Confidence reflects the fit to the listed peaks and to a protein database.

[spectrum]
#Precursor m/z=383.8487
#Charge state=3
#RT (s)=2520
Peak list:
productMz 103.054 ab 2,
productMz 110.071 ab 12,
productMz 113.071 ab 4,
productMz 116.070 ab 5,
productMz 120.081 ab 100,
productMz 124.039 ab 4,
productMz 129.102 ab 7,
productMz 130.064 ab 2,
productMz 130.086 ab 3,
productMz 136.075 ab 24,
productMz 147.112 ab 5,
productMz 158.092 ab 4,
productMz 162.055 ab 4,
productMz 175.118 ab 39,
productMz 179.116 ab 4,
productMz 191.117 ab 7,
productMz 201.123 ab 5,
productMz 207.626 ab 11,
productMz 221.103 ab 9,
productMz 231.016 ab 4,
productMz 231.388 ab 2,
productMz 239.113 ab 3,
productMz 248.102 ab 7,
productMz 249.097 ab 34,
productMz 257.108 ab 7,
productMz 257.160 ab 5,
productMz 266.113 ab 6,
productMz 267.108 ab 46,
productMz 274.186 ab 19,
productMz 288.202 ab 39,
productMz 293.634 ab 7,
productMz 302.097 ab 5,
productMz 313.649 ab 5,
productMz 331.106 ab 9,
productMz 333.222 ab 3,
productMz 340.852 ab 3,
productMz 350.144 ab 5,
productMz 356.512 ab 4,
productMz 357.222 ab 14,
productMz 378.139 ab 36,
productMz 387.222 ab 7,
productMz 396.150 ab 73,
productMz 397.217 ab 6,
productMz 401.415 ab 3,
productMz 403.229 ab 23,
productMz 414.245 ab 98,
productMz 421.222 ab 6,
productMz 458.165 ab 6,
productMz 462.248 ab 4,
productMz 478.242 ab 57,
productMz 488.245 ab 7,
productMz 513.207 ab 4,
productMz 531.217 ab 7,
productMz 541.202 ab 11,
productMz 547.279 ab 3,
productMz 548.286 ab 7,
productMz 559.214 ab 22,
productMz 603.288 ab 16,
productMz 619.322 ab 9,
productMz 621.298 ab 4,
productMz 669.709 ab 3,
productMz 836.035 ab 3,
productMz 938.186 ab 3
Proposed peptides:
* EHEYIGM[Oxidation]VR (99%)
PTMs: oxidation on M7
Formula: C49H76N14O16S
Calculated mass: 1148.5284 Da
Error: -3.6 ppm
Matched intensity: 57%
Backbone bonds with an ion: 7 of 8
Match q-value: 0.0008
Residues whose order the peaks leave open: E1-H2
Explained peaks: y4-CH4SO 414.245, b3 396.150, y4 478.242, b2 267.108, y1 175.118, b3-H2O 378.139, b2-H2O 249.097, imm(Y) 136.075, b4 559.214, y2 274.186, y3-CH4SO 357.222, imm(H) 110.071, b4-H2O 541.202, a4 531.217, y3 421.222, y2-NH3 257.160, y1-NH3 158.092, a2 239.113

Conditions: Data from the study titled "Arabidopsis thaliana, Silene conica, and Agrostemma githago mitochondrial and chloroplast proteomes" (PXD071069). The study asks how loss of mitochondrial tRNA and ribosomal protein genes has reshaped the mitochondrial translation machinery, by comparing proteomes of purified mitochondria, purified chloroplasts and total leaf tissue across flowering plants with different mitochondrial gene content. Two biological replicates were taken per species and sample type. This subset holds the Arabidopsis thaliana purified chloroplast replicates. Sample details: organism: Arabidopsis thaliana; strain: Col-0; material: purified chloroplasts from rosette leaves; time: about 9 weeks after sowing; medium: potting mix, short day (10 h light); extract: PreOmics iST lysis, S-trap tryptic digest. Proteins were cut into peptides with trypsin. Instrument: Q Exactive HF (fragmentation by HCD).